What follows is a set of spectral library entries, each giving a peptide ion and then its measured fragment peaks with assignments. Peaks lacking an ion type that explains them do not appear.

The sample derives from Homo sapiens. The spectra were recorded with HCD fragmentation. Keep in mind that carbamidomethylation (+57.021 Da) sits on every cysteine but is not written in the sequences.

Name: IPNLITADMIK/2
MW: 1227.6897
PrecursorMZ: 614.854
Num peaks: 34
129.103 147 y(1)-18
130.087 114 y(1)-17
147.114 204 y(1)
183.150 254 a(2)
184.109 63 int PN-28
199.182 242 int LI-28
200.141 117 int NL-28
211.145 183 b(2)
212.104 604 int PN
227.177 67 int LI
228.136 89 int NL
260.198 94 y(2)
297.194 41 a(3)
307.178 63 b(3)-18
325.189 813 b(3)
341.220 56 int NLI
391.240 226 y(3)
410.279 247 a(4)
421.246 67 b(4)-17
438.274 410 b(4)
506.271 84 y(4)
523.366 79 a(5)
549.804 39 y(10)-17^2
551.361 92 b(5)
558.316 915 y(10)^2
577.305 162 y(5)
606.344 52 precursor-17^2
678.353 999 y(6)
791.437 942 y(7)
838.472 75 b(8)
904.522 430 y(8)
969.513 77 b(9)
1018.567 595 y(9)
1115.618 204 y(10)
Confidence: 0.99

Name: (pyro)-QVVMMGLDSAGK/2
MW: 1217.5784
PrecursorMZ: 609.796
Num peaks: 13
129.102 166 y(1)-18
147.113 58 y(1)
204.134 68 y(2)
275.173 60 y(3)
282.183 62 a(3)
310.177 677 b(3)
362.203 81 y(4)
441.218 472 b(4)
477.232 190 y(5)
590.321 57 y(6)
647.338 999 y(7)
778.377 596 y(8)
909.419 90 y(9)
Confidence: 0.99

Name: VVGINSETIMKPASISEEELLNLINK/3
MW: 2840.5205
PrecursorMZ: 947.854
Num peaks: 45
129.103 408 y(1)-18
130.087 93 y(1)-17
147.114 186 y(1)
169.098 124 int PA
171.150 909 a(2)
199.145 599 b(2)
228.136 133 int IN
244.131 168 y(2)-17
256.167 718 b(3)
260.144 160 int MK
261.157 963 y(2)
341.220 144 int LLN
341.257 581 a(4)
369.252 184 b(4)
374.242 469 y(3)
384.226 140 int VGIN
483.295 127 b(5)
487.327 376 y(4)
584.348 159 y(5)-17
601.371 999 y(5)
699.373 137 b(7)
714.456 759 y(6)
814.440 83 b(16)^2
827.544 406 y(7)
835.463 230 y(15)^2
895.497 118 b(9)-18
896.483 117 b(9)-17
899.507 253 y(16)^2
913.507 165 b(9)
965.028 221 y(17)^2
1021.570 132 y(18)^2
1044.544 144 b(10)
1072.095 304 y(19)^2
1085.626 346 y(9)
1136.613 174 y(20)^2
1180.135 240 y(21)^2
1214.666 187 y(10)
1234.662 138 b(23)^2
1237.163 649 y(22)^2
1293.696 84 y(23)^2
1301.704 457 y(11)
1313.698 106 y(24)-17^2
1322.215 635 y(24)^2
1396.770 93 y(12)-18
1669.916 275 y(15)
Confidence: 0.99

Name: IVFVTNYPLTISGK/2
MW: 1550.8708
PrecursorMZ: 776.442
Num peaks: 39
120.081 322 F immonium
129.103 53 y(1)-18
147.113 65 y(1)
183.113 20 int VT-18
185.165 599 a(2)
201.123 115 int VT
204.134 66 y(2)
211.144 23 int PL
213.160 764 b(2)
216.098 66 int TN
219.149 375 int VF-28
247.144 240 int VF
291.166 236 y(3)
294.181 62 int PLT-18
312.191 59 int PLT
330.180 47 int FVT-18
348.193 79 int FVT
360.228 462 b(3)
379.160 67 int TNY
404.249 115 y(4)
431.302 55 a(4)
447.262 22 int VFVT
459.299 52 b(4)
462.234 20 int FVTN
505.300 140 y(5)
512.307 43 int PLTIS
618.383 25 y(6)
661.366 23 y(12)-18^2
697.426 51 y(7)-18
715.434 999 y(7)
837.447 40 b(7)
878.497 322 y(8)
992.539 297 y(9)
1075.576 35 y(10)-18
1076.570 70 y(10)-17
1093.588 769 y(10)
1192.653 241 y(11)
1322.696 53 y(12)-17
1339.725 316 y(12)
Confidence: 0.99